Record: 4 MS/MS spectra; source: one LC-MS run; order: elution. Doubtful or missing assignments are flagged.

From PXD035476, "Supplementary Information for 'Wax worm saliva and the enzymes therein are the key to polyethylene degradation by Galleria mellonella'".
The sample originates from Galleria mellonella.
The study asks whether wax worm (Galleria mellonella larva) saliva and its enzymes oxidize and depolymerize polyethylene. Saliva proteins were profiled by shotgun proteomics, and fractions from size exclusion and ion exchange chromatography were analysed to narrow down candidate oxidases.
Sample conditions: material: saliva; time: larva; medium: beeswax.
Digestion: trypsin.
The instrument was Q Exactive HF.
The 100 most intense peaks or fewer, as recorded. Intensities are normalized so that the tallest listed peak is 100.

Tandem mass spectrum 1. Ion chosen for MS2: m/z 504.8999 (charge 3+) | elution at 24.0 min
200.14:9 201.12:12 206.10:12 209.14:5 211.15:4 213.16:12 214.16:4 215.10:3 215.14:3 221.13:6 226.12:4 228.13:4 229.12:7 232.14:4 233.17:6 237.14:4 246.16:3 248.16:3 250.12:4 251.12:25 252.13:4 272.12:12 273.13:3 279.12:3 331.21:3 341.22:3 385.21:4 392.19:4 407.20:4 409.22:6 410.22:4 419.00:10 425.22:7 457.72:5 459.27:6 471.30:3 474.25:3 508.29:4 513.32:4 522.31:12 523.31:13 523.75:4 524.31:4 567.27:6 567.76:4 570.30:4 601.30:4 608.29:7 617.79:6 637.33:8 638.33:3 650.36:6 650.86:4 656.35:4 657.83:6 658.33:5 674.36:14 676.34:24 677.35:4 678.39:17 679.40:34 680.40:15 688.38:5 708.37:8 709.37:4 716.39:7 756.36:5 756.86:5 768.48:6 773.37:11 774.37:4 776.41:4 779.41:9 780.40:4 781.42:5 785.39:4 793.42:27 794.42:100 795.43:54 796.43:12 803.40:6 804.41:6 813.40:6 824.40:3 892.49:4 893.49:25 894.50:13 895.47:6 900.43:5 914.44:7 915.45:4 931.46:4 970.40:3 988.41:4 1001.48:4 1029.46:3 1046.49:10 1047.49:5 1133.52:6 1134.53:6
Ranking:
1) MFTSDQDFH(+57.02)VTK (0.70)
Measured neutral mass: 1511.678 Da
Assignments: a2+ at 251.12 | y4-H2O+ at 523.31 | y8+ at 1046.49 | y7-NH3+ at 914.44 | y9+ 13C at 1134.53 | y6+ at 803.40 | y6+ 13C at 804.41 | y9+ at 1133.52 | y9++ at 567.27 | y10++ at 617.79 | y7-NH3++ at 457.72 | y8+ 13C at 1047.49 | y5+ at 688.38 | y7-NH3+ 13C at 915.45 | y6-H2O+ at 785.39 | y7+ at 931.46 | a2+ 13C at 252.13 | y9++ 13C at 567.76 | y8++ at 523.75 | y4-H2O+ 13C at 524.31 | b2+ at 279.12 | y2+ at 248.16 | y8-NH3+ at 1029.46

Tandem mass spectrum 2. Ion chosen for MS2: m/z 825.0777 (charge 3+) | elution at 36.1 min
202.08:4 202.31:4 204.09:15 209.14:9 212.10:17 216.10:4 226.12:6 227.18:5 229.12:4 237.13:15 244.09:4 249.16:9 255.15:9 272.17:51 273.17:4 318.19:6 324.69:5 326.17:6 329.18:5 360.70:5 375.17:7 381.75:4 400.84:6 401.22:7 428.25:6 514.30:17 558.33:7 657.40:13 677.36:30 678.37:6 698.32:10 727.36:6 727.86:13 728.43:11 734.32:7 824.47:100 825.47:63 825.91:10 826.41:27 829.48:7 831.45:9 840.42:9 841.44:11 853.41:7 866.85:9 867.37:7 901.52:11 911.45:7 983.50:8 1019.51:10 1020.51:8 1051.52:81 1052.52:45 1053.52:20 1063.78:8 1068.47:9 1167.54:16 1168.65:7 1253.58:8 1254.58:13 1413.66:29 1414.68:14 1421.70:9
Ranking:
1) KTTNIVATAC(+57.02)GTSDPNYYLEPR isolated at M+2 (0.90)
Monoisotopic mass: 2470.1798 Da; Protein: Uncharacterized protein LOC113523409 (LOC113523409, A0ABM3N6Z2); Protein's organism: Galleria mellonella; Measured neutral mass: 2472.211 Da (M+2 peak)
Assignments: y8+ at 1051.52 | y2+ at 272.17 | y8+ 13C at 1052.52 | y5+ at 677.36 | y8+ 13C2 at 1053.52 | y4+ at 514.30 | int. PN at 212.10 | y10+ 13C at 1254.58 | b6+ at 657.40 | b7+ at 728.43 | y6+ at 840.42 | y2-NH3+ at 255.15 | y10+ at 1253.58 | b5+ at 558.33 | int. PNY at 375.17 | b8+ at 829.48 | y3+ at 401.22 | int. TNIV at 428.25 | y5+ 13C at 678.37 | int. TNI at 329.18 | y2+ 13C at 273.17 | int. TN at 216.10

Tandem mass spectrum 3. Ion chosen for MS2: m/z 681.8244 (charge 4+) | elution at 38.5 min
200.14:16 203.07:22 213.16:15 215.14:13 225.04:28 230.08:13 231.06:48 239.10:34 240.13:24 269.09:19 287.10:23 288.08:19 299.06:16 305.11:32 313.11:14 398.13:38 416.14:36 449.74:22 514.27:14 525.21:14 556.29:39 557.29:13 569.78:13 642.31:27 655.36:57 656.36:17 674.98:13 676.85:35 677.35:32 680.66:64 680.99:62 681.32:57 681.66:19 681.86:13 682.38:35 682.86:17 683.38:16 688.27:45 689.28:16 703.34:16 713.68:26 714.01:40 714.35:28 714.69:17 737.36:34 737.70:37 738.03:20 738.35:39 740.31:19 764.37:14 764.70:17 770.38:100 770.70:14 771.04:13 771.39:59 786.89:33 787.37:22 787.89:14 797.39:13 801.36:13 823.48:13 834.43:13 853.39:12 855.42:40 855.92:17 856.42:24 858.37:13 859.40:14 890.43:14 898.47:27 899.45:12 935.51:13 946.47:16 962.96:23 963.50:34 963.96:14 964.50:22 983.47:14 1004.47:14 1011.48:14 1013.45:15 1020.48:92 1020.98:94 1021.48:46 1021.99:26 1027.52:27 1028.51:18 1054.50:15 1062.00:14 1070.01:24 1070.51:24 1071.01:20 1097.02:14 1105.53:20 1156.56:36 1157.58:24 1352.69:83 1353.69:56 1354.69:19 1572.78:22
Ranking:
1) DN(+0.98)GQVAVN(+0.98)GASHGYPVEEKDVYAFR (0.85)
2) DNGQ(+0.98)VAVN(+0.98)GASHGYPVEEKDVYAFR (0.10)
Monoisotopic mass: 2723.2463 Da; Protein: Apolipophorin isoform X1 (LOC113521068, A0A6J1X726); Protein's organism: Galleria mellonella; Measured neutral mass: 2723.268 Da
Assignments for the leading candidate: y6+ at 770.38 | y18++ 13C at 1020.98 | y18++ at 1020.48 | y11+ at 1352.69 | y6+ 13C at 771.39 | y5+ at 655.36 | y11+ 13C at 1353.69 | b2+ at 231.06 | y18++ 13C2 at 1021.48 | y19+++ 13C at 714.01 | y14++ at 855.42 | y4+ at 556.29 | b4-H2O+ at 398.13 | b4+ at 416.14 | y9+ at 1156.56 | y11++ at 676.85 | y20+++ at 737.36 | y13++ at 786.89 | y11++ 13C at 677.35 | y19+++ 13C2 at 714.35 | y17+++ at 642.31 | y7+ at 898.47 | y8+ at 1027.52 | y19+++ at 713.68 | y19++ at 1070.01 | y19++ 13C at 1070.51 | y14++ 13C2 at 856.42 | y17++ at 962.96 | a2+ at 203.07 | y7++ at 449.74 | y13+ at 1572.78 | y20++ at 1105.53 | y19++ 13C2 at 1071.01 | b3+ at 288.08 | y11+ 13C2 at 1354.69 | y19+++ 13C3 at 714.69 | y14++ 13C at 855.92 | y5+ 13C at 656.36 | y20-NH3++ at 1097.02 | y8++ at 514.27 | y15-NH3++ at 890.43 | y18-H2O++ at 1011.48 | y9-H2O++ at 569.78

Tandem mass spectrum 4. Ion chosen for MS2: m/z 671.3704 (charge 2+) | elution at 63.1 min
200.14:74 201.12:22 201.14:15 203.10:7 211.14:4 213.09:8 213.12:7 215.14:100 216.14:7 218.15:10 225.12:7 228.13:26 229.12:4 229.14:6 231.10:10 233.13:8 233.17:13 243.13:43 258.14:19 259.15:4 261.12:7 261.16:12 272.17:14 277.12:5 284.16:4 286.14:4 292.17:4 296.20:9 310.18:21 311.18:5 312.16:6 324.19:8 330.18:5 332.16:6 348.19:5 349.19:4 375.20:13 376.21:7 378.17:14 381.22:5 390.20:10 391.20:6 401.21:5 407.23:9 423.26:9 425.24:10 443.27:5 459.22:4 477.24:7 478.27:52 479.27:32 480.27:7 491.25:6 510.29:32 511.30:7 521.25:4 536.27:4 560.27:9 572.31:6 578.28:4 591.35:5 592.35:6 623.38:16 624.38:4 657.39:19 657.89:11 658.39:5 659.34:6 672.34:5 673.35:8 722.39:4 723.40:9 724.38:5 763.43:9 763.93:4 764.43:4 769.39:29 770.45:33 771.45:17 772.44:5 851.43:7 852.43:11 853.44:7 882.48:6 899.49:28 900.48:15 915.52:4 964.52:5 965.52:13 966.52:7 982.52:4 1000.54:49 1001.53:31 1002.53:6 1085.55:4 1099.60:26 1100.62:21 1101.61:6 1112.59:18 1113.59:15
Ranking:
1) NIFLEMLPYAK isolated at M+3 (0.99)
Monoisotopic mass: 1337.7053 Da; Protein: Uncharacterized protein LOC113510482 (LOC113510482, A0A6J1WG68); Protein's organism: Galleria mellonella; Measured neutral mass: 1340.726 Da (M+3 peak)
Assignments: a2+ at 200.14 | y4+ at 478.27 | y4+ 13C at 479.27 | b2+ at 228.13 | y2-NH3+ at 201.12 | a2+ 13C at 201.14 | b3+ at 375.20 | y7+ 13C at 852.43 | y2+ at 218.15 | int. FLE at 390.20 | y6+ 13C at 723.40 | y4+ 13C2 at 480.27 | y7+ at 851.43 | y7+ 13C2 at 853.44 | b3+ 13C at 376.21 | int. PYA at 332.16 | y5+ 13C at 592.35 | b2+ 13C at 229.14 | y5+ at 591.35 | y3+ at 381.22 | y8+ at 964.52 | int. FLEM at 521.25 | y6+ at 722.39